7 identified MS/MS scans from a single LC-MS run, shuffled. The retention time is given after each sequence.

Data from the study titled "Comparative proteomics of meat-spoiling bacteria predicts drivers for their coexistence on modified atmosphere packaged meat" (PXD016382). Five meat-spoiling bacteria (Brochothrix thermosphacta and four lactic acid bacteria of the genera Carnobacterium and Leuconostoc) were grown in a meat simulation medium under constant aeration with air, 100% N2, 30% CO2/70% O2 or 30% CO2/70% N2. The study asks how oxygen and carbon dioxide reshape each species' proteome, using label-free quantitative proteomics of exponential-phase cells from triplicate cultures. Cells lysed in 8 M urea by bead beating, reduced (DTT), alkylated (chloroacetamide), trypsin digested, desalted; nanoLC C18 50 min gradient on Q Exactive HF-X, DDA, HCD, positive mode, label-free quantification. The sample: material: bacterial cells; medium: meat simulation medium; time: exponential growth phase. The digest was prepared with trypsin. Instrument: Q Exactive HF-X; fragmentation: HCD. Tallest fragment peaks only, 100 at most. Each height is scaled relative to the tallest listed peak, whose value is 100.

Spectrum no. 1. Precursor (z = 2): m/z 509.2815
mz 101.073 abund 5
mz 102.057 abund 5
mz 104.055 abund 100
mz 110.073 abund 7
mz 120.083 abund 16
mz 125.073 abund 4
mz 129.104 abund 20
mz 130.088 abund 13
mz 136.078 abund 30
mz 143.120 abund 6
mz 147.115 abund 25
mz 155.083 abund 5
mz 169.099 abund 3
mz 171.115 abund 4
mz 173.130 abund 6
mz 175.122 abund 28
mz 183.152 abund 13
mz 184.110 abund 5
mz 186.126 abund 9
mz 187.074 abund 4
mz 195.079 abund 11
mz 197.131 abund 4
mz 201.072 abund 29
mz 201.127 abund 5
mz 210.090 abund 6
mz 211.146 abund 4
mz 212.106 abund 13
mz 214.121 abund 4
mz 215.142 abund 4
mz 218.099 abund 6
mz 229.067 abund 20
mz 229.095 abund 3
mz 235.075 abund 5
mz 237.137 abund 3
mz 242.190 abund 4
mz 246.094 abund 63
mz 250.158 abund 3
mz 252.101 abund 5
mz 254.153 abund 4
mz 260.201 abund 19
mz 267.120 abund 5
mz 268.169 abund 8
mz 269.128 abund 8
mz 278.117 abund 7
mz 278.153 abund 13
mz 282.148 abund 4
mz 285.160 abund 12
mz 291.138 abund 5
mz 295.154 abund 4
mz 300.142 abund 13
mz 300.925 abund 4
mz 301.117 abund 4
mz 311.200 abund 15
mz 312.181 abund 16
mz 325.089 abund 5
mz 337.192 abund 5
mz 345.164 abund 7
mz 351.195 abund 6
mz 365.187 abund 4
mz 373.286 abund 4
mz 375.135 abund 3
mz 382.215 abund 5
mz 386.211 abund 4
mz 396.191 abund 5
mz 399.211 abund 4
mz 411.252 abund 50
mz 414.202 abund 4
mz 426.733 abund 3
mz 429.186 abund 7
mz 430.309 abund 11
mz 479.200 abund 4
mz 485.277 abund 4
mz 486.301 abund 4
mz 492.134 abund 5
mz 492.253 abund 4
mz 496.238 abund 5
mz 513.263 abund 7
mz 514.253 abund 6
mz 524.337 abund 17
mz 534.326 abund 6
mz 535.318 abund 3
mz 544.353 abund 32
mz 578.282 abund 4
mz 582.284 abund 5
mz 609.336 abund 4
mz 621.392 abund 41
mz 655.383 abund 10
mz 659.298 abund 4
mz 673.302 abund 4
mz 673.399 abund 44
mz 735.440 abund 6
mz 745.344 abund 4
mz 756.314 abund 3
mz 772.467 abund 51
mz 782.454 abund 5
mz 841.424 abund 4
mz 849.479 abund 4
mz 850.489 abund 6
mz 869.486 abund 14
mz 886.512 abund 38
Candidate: MNVENGLLK
Est. probability: 0.99
Close rivals: none
Annotation:
104.055,immonium M
246.094,b2
772.467,y7
673.399,y6
886.512,y8
544.353,y5
147.115,y1
229.067,b2-NH3
129.104,y1-H2O
260.201,y2
869.486,y8-NH3
130.088,y1-NH3
285.160,int. NGL
430.309,y4
655.383,y6-H2O
186.126,int. NV-CO
345.164,b3
143.120,int. GL-CO
218.099,a2
102.057,immonium E
414.202,int. ENGL
214.121,int. NV
373.286,y3
301.117,int. ENG
242.190,y2-H2O
171.115,int. GL
Further peaks fit a co-eluting peptide: NPGIMYNNPIVHR [z=3] - y1 175.122, b2 212.106, b3 269.128, y2 312.181, b4 382.215, y3 411.252, y4 524.337, y5 621.392, y6 735.440, y7 849.479
RT (min): 42.0

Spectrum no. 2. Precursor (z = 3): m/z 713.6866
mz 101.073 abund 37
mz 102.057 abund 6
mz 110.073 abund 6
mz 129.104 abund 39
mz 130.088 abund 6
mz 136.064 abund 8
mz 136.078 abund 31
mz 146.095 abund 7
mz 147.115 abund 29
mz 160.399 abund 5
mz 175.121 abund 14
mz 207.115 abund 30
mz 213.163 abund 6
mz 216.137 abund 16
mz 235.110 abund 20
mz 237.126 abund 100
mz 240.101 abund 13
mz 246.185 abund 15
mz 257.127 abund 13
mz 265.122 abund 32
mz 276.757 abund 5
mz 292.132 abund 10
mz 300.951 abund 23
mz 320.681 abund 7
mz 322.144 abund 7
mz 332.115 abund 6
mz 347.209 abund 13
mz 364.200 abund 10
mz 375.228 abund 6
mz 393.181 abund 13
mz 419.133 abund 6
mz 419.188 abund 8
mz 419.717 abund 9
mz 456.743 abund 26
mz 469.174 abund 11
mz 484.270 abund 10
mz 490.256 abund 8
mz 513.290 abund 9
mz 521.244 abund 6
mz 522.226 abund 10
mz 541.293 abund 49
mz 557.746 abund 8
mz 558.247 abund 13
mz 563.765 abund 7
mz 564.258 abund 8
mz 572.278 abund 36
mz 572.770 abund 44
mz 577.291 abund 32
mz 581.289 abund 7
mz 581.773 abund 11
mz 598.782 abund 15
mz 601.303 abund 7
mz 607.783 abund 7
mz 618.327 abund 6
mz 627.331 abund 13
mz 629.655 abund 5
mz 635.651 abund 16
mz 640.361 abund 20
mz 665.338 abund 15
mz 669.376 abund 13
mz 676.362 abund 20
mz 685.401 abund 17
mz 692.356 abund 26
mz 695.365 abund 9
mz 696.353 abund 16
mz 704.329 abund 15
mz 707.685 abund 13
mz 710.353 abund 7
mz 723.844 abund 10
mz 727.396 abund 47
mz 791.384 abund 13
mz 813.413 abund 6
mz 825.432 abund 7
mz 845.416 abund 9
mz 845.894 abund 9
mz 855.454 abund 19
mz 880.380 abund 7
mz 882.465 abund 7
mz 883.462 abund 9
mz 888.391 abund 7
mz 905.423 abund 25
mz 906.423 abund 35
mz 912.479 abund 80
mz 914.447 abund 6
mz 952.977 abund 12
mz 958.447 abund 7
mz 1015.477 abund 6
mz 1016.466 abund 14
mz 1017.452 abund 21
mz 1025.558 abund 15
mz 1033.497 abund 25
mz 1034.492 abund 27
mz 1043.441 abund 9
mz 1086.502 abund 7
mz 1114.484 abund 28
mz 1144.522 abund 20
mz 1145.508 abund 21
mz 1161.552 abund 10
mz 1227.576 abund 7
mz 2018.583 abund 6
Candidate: AYSKTDM(ox)TEAIGQSVGHTAR
Est. probability: 0.99
Close rivals: none
Annotation:
912.479,y9
541.293,y5
727.396,y7
101.073,immonium Q
136.078,immonium Y
207.115,a2
1114.484,b10
1034.492,y19²⁺
692.356,precursor-CH4SO³⁺
456.743,y9²⁺
235.110,b2
640.361,y6
855.454,y8
635.651,y18³⁺
1025.558,y10
175.121,y1
791.384,b15-NH3²⁺
707.685,precursor-H2O³⁺
347.209,y3
952.977,y18²⁺
484.270,y4
364.200,y7²⁺
522.226,b9²⁺
845.416,y16²⁺
419.717,y8-NH3²⁺
513.290,y10²⁺
1043.441,b9
557.746,b10²⁺
320.681,y6²⁺
1227.576,b11
322.144,b3
102.057,immonium E
813.413,y16-CH4SO²⁺
110.073,immonium H
Further peaks fit a co-eluting peptide: TYQQNDVSDEVK [z=2] - y1 147.115, y2 246.185, b2 265.122, y3 375.228, b3 393.181, y4 490.256, b4 521.244, y5 577.291, y6 676.362, y9 1033.497, y10 1161.552
RT (min): 30.6

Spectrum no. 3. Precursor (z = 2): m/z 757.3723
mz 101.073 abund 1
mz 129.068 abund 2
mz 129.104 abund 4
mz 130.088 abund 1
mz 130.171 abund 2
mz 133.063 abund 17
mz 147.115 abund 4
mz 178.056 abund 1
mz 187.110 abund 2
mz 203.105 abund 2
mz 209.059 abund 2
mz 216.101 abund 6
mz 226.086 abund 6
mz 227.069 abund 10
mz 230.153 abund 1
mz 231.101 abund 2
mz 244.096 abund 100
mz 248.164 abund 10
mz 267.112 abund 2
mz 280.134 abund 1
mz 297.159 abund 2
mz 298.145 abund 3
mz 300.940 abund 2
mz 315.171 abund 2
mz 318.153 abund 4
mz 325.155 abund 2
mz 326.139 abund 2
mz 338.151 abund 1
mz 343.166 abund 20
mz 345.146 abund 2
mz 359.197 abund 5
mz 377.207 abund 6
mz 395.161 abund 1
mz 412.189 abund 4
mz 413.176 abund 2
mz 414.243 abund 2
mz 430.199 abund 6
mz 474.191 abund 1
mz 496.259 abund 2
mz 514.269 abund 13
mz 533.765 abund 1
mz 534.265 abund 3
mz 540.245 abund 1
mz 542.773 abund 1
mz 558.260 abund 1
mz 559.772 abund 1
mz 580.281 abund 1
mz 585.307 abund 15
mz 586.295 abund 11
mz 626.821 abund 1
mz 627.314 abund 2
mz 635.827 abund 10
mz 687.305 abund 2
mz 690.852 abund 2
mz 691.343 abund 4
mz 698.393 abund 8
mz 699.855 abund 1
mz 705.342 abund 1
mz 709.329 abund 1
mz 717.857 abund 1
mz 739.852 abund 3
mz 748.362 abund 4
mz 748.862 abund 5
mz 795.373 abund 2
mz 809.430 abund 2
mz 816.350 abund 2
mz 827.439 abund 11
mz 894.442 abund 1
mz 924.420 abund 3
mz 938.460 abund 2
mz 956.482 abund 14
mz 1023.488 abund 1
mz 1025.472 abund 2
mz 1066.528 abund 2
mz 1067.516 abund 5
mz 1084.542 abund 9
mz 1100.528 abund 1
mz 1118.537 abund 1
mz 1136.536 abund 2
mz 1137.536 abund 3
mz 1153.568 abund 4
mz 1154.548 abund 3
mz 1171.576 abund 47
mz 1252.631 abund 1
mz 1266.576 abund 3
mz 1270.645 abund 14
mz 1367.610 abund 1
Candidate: DQVSQEEIAHETK
Est. probability: 0.99
Close rivals: none
Annotation:
244.096,b2
1171.576,y10
343.166,b3
585.307,y5
1270.645,y11
956.482,y8
514.269,y4
586.295,y10²⁺
827.439,y7
635.827,y11²⁺
227.069,b2-NH3
248.164,y2
1084.542,y9
698.393,y6
377.207,y3
226.086,b2-H2O
430.199,b4
216.101,a2
748.862,precursor-NH3²⁺
1067.516,y9-NH3
359.197,y3-H2O
691.343,y12-NH3²⁺
748.362,precursor-H2O²⁺
129.104,y1-H2O
147.115,y1
412.189,b4-H2O
1153.568,y10-H2O
1154.548,y10-NH3
1266.576,b11
534.265,y9-NH3²⁺
1137.536,b10
690.852,y12-H2O²⁺
687.305,b6
809.430,y7-H2O
187.110,int. VS
315.171,a3
267.112,int. HE
1066.528,y9-H2O
203.105,int. ET-CO
345.146,int. SQE
325.155,b3-H2O
326.139,b3-NH3
816.350,b7
413.176,b4-NH3
496.259,y4-H2O
231.101,int. ET
627.314,y11-NH3²⁺
1252.631,y11-H2O
338.151,int. AHE
474.191,int. SQEE
101.073,immonium Q
699.855,y12²⁺
230.153,y2-H2O
626.821,y11-H2O²⁺
130.088,y1-NH3
558.260,b5
540.245,b5-H2O
533.765,y9-H2O²⁺
542.773,y9²⁺
RT (min): 29.2

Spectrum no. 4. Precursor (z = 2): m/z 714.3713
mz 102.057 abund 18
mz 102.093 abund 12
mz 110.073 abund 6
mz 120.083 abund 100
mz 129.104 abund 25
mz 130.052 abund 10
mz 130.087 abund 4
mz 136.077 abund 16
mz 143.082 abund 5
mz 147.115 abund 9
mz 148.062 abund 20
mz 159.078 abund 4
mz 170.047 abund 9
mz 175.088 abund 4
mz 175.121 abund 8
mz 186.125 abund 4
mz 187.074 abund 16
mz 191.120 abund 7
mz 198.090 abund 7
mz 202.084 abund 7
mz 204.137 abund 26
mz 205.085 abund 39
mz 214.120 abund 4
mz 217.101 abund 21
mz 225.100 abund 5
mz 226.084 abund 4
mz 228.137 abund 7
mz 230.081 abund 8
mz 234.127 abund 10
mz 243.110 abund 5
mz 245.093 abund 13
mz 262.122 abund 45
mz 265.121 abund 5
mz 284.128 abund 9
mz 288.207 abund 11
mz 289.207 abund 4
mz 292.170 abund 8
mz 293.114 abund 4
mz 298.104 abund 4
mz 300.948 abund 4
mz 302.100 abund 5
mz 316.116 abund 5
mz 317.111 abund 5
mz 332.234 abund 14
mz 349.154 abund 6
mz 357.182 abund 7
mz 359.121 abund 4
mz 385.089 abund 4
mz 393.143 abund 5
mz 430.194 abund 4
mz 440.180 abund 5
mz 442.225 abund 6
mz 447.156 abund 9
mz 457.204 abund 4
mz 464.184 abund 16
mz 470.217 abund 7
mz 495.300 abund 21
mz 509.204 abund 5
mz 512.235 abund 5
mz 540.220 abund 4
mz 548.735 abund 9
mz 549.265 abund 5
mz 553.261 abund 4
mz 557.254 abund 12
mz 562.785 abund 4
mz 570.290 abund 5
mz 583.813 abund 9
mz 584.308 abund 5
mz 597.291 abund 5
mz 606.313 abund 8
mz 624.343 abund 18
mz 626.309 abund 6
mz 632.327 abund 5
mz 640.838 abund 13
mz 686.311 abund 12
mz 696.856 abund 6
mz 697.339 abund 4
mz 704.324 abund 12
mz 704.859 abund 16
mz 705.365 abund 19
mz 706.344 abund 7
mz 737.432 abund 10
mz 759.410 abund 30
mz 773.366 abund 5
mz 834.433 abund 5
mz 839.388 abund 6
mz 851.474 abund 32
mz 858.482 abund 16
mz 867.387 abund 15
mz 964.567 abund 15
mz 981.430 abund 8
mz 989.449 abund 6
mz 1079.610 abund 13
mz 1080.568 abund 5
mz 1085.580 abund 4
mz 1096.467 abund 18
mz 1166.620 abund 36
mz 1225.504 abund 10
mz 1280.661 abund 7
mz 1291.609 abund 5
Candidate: FNSDINLEYKGK
Est. probability: 0.99
Close rivals: none
Annotation:
120.083,immonium F
262.122,b2
1166.620,y10
851.474,y7
204.137,y2
129.104,y1-H2O
495.300,y4
705.365,precursor-H2O²⁺
624.343,y5
102.057,immonium E
136.077,immonium Y
464.184,b4
964.567,y8
332.234,y3
245.093,b2-NH3
640.838,y11²⁺
737.432,y6
234.127,a2
447.156,b4-NH3
583.813,y10²⁺
147.115,y1
292.170,int. YK
202.084,int. NS
357.182,int. NLE
1280.661,y11
228.137,int. IN
349.154,b3
632.327,y11-NH3²⁺
317.111,int. NSD
130.087,y1-NH3
186.125,y2-H2O
RT (min): 38.2

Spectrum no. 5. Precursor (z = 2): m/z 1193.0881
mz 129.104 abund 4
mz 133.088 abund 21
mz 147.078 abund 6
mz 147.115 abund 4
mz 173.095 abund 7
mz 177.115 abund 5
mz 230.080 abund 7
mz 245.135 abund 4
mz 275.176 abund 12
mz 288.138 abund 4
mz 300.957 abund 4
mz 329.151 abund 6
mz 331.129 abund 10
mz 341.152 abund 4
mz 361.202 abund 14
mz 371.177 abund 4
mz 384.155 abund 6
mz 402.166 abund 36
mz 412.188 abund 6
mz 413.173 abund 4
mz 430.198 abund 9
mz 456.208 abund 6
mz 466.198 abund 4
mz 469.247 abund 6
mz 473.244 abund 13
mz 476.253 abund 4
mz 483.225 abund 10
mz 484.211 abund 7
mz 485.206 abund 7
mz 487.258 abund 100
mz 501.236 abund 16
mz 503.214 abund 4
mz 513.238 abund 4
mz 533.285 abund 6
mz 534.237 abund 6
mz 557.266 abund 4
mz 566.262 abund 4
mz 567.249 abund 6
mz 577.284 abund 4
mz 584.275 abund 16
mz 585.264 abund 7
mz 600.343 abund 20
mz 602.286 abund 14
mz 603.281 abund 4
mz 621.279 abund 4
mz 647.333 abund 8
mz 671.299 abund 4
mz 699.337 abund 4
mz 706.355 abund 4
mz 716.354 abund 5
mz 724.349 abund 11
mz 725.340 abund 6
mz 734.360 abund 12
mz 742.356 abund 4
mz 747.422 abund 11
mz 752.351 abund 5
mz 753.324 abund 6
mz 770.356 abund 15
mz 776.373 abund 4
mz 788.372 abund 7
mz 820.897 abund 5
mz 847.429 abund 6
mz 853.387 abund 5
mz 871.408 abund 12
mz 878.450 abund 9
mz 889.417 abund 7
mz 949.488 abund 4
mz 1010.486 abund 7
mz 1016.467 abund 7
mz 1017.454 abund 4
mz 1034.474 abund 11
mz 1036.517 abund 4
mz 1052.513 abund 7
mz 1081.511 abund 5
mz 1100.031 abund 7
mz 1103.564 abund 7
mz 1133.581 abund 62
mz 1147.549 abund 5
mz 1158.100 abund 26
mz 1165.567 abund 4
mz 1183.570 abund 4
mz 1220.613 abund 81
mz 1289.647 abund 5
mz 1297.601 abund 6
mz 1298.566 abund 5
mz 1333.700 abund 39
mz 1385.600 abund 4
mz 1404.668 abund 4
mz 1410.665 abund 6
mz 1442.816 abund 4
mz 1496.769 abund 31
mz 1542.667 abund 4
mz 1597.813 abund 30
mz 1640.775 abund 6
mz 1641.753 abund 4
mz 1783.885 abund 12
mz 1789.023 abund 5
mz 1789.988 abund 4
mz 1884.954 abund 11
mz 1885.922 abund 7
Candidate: ATNDVTWTYISPSAMFLPDGAK
Est. probability: 0.99
Close rivals: none
Annotation:
487.258,y5
1220.613,y12
1133.581,y11
1333.700,y13
402.166,b4
1496.769,y14
1597.813,y15
600.343,y6
501.236,b5
584.275,b6-H2O
770.356,b7-H2O
602.286,b6
473.244,a5
1783.885,y16
871.408,b8-H2O
275.176,y3
1884.954,y17
1034.474,b9-H2O
331.129,int. TND
483.225,b5-H2O
878.450,y8
430.198,int. TNDV
647.333,int. PSAMFL
484.211,b5-NH3
788.372,b7
173.095,b2
585.264,b6-NH3
889.417,b8
230.080,int. ND
329.151,int. NDV
384.155,b4-H2O
469.247,y5-H2O
1147.549,b10-H2O
341.152,int. PDGA
1165.567,b10
949.488,y9
1036.517,y10
147.115,y1
288.138,int. TW
129.104,y1-H2O
RT (min): 61.5

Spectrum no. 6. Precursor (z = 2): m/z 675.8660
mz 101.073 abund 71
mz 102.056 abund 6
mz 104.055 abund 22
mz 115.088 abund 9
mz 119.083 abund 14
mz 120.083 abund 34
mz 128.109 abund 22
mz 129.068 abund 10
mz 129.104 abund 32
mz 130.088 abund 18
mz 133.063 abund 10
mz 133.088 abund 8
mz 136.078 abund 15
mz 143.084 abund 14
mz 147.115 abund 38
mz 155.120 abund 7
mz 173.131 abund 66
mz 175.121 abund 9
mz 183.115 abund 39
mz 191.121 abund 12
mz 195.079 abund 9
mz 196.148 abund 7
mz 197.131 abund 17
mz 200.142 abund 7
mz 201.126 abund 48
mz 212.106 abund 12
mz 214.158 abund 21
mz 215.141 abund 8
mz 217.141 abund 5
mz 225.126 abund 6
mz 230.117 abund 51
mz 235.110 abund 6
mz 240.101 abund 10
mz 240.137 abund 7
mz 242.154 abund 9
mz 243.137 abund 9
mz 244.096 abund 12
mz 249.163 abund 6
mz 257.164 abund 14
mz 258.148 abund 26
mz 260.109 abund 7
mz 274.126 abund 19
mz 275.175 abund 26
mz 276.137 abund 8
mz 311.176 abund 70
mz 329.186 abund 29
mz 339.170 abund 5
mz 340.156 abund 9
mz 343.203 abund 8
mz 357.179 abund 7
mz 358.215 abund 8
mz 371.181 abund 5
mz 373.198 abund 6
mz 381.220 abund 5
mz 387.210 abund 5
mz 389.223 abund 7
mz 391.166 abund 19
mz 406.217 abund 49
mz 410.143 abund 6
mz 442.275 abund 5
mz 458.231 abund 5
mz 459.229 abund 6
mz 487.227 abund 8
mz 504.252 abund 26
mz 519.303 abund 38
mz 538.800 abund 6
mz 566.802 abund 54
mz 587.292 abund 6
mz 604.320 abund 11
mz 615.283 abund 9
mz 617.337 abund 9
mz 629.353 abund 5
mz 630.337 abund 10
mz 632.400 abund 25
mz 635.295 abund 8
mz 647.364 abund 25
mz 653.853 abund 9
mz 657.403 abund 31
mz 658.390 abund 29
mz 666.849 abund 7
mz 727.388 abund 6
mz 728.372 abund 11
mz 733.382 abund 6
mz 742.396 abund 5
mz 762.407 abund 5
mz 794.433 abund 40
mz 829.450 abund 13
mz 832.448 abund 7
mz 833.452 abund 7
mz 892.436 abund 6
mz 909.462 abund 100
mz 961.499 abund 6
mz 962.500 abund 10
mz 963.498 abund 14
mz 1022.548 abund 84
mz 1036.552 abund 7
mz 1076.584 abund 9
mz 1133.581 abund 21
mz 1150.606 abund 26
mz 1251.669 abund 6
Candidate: VTQIDFQLMQK
Est. probability: 0.99
Close rivals: none
Annotation:
909.462,y7
1022.548,y8
101.073,immonium Q
311.176,b3-H2O
173.131,a2
566.802,y9-H2O²⁺
230.117,int. TQ
406.217,y3
201.126,b2
794.433,y6
183.115,b2-H2O
147.115,y1
519.303,y4
120.083,immonium F
129.104,y1-H2O
329.186,b3
275.175,y2
504.252,int. QIDF
258.148,y2-NH3
1150.606,y9
647.364,y5
104.055,immonium M
214.158,int. QI-CO
1133.581,y9-NH3
391.166,int. DFQ
130.088,y1-NH3
257.164,y2-H2O
212.106,int. TQ-H2O
630.337,y5-NH3
242.154,int. QI
343.203,int. TQI
276.137,int. FQ
389.223,int. FQL
260.109,int. MQ
1251.669,y10
892.436,y7-NH3
373.198,int. QLM
442.275,b4
458.231,int. TQID
RT (min): 50.1

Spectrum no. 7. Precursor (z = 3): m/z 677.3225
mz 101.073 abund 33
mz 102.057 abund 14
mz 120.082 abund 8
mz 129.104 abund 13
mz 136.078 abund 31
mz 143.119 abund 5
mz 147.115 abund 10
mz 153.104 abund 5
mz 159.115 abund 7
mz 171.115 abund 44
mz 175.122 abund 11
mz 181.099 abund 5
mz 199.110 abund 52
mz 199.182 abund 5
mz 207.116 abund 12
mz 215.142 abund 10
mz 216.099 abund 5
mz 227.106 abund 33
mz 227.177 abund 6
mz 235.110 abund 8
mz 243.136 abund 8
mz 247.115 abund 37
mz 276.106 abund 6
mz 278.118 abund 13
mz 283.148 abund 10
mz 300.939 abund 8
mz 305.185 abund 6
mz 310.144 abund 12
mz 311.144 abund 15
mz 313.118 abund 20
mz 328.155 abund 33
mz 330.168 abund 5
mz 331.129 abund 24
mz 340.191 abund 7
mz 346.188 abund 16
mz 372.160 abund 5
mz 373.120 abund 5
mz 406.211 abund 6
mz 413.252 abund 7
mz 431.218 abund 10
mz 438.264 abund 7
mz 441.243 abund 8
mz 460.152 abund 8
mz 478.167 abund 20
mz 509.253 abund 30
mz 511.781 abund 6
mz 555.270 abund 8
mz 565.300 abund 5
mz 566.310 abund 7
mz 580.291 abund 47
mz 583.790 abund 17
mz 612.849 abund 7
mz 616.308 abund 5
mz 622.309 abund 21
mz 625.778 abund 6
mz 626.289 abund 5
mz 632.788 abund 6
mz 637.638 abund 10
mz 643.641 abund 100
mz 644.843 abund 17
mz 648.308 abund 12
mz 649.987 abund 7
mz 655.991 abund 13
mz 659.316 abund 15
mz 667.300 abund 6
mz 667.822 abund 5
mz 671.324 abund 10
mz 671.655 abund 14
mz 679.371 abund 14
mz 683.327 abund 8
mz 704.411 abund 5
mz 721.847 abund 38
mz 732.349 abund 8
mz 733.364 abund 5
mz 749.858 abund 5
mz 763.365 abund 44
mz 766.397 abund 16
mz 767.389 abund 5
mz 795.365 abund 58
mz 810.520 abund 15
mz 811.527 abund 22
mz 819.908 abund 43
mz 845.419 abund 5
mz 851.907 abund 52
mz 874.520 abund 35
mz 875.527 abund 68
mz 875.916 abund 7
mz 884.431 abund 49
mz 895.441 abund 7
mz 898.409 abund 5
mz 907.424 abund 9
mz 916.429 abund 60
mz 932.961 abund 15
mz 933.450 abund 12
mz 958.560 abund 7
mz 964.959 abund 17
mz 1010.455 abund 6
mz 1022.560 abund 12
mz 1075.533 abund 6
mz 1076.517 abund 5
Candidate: TPEIM(ox)FERDESVAYGNR
Est. probability: 0.99
Close rivals: none
Annotation:
643.641,y16³⁺
916.429,y15²⁺
795.365,y13²⁺
851.907,y14²⁺
199.110,b2
884.431,y15-CH4SO²⁺
580.291,y5
171.115,a2
763.365,y13-CH4SO²⁺
819.908,y14-CH4SO²⁺
721.847,y12²⁺
328.155,b3
136.078,immonium Y
509.253,y4
583.790,y10²⁺
964.959,y16²⁺
346.188,y3
766.397,y7
932.961,y16-CH4SO²⁺
671.655,precursor-H2O³⁺ iso1
102.057,immonium E
655.991,precursor-CH4SO³⁺
310.144,b3-H2O
648.308,y11²⁺
175.122,y1
671.324,precursor-H2O³⁺
907.424,y15-H2O²⁺
120.082,immonium F
441.243,b4
895.441,y8
340.191,int. PEI
632.788,b10²⁺
667.300,b11-H2O²⁺
181.099,b2-H2O
RT (min): 41.3